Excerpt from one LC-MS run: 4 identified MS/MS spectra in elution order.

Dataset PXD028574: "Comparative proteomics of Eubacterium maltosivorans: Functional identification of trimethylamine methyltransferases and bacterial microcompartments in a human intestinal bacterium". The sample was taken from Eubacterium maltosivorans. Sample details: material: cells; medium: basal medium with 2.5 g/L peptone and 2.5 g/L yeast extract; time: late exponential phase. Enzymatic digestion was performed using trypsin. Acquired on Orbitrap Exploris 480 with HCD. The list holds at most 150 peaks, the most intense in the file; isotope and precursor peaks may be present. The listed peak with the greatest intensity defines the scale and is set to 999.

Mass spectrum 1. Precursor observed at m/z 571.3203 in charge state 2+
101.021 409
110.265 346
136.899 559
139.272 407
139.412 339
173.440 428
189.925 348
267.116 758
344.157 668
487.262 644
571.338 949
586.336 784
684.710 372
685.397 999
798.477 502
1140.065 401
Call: SGAQIVVGTPGR
Confidence: fairly confident
PTMs: none; Mass error: +0.8 ppm; Share of listed intensity explained: 40%
Fragment annotation:
344.157,b4+
487.262,y5+
586.336,y6+
685.397,y7+
798.477,y8+

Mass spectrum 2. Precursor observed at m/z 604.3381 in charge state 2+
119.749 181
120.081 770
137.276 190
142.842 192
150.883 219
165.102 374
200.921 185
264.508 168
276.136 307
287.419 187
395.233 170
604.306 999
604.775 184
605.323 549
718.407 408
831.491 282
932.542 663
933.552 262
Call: FQTLLGVTGSGK
Confidence: fairly confident
PTMs: none; Mass error: +0.7 ppm; Share of listed intensity explained: 43%
Fragment annotation:
120.081,imm(F)
276.136,b2+
718.407,y8+
831.491,y9+
932.542,y10+
933.552,y10+ isotope

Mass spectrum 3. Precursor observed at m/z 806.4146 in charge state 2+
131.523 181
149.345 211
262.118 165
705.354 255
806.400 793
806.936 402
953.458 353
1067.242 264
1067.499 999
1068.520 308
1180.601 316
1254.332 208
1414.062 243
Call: GINFINFTGSTEVGR
Confidence: fairly confident
PTMs: none; Mass error: +5.8 ppm; Share of listed intensity explained: 44%
Fragment annotation:
262.118,NF internal
705.354,y7+
953.458,y9+
1067.499,y10+
1180.601,y11+

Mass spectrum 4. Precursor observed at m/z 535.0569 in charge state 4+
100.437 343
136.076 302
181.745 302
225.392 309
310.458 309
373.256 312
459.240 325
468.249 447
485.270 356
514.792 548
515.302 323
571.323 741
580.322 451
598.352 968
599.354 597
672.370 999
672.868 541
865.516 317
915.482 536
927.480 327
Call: KELNIPVALMLDTKGPEIR
Confidence: fairly confident
PTMs: none; Mass error: +0.4 ppm; Share of listed intensity explained: 70%
Fragment annotation:
468.249,b4-NH3+
485.270,b4+
514.792,y9++
571.323,y5+
580.322,y10++
598.352,b5+
599.354,b5+ isotope
672.370,y12++
672.868,y12++ isotope
865.516,b8+
915.482,y8+